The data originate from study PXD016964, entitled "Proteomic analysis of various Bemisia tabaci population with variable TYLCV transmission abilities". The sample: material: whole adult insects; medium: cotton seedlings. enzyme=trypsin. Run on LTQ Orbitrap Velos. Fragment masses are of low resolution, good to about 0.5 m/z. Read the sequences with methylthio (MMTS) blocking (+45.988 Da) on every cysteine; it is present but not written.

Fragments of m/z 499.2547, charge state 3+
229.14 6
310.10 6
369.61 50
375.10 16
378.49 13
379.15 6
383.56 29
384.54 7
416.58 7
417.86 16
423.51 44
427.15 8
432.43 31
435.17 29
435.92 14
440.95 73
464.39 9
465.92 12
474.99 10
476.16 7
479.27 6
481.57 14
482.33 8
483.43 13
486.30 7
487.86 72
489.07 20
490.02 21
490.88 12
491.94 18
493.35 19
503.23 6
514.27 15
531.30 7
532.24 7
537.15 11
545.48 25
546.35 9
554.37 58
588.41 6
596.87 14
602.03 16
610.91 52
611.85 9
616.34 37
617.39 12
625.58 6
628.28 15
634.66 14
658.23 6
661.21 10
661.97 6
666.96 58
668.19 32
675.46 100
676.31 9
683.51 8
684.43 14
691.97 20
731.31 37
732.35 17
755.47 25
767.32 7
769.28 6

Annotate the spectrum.
503.23 (y4); 616.34 (y5); 731.31 (y6); 491.94 (y8++); 634.66 (y10++); 423.51 (y10+++); 691.97 (y11++); 229.14 (b2); 514.27 (b4); 628.28 (b5); 383.56 (b6++); 440.95 (b7++); 554.37 (b9++); 610.91 (b10++); 675.46 (b11++); 493.35 (precursor-H2O+++); 617.39 (y5 M+1); 732.35 (y6 M+1)

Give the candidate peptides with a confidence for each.
#1 IDRENHDLNLEK: 0.99

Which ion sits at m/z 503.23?
At m/z 503.23 the ion is y4, which denotes the last 4 residues (NLEK), charge 1+.

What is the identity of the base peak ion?
That's b11++ at m/z 675.46, in other words the first 11 residues (IDRENHDLNLE), charge 2+.

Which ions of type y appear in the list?
y4, y5, y6, y8, y10 and y11.

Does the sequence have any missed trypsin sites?
It contains 1, located after R3.